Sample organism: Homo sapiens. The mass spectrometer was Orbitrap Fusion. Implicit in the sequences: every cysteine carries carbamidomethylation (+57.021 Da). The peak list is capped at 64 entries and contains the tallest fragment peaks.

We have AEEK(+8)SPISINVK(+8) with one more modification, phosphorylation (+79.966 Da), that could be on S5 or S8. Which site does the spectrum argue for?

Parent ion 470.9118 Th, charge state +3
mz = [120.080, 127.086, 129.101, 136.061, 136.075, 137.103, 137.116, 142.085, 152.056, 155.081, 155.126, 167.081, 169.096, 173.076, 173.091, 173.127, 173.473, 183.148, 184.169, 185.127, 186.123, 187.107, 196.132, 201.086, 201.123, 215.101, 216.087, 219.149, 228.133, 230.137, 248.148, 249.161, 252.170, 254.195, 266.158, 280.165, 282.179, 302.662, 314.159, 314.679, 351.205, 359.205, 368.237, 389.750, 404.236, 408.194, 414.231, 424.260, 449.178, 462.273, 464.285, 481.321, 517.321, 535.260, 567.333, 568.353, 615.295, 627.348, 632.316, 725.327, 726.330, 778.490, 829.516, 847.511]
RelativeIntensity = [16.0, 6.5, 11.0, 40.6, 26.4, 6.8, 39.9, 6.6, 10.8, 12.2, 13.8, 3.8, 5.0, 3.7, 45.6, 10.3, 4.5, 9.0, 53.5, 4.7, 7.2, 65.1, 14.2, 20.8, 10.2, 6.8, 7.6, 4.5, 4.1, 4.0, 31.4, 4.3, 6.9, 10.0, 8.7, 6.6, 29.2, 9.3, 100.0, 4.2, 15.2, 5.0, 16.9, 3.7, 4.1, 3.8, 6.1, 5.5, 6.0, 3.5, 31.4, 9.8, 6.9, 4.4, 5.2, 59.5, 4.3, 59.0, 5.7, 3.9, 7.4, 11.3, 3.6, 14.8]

On the basis of y_7 2+ at 389.750, y_5 at 568.353 and y_7 at 778.490, the site that fits is S5, not S8. The modified residue is S5: AEEK(+8)S(ph)PISINVK(+8).

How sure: 99%
Explained peaks:
y_1-H2O	137.12
y_1	155.13
a_2	173.09
b_2	201.09
y_2	254.20
y_3	368.24
y_7 2+	389.75
internal SINV	414.23
y_8-H3PO4 2+	424.26
y_4	481.32
b_5-H3PO4	535.26
y_5	568.35
b_6-H3PO4	632.32
y_7	778.49
y_8-H3PO4	847.51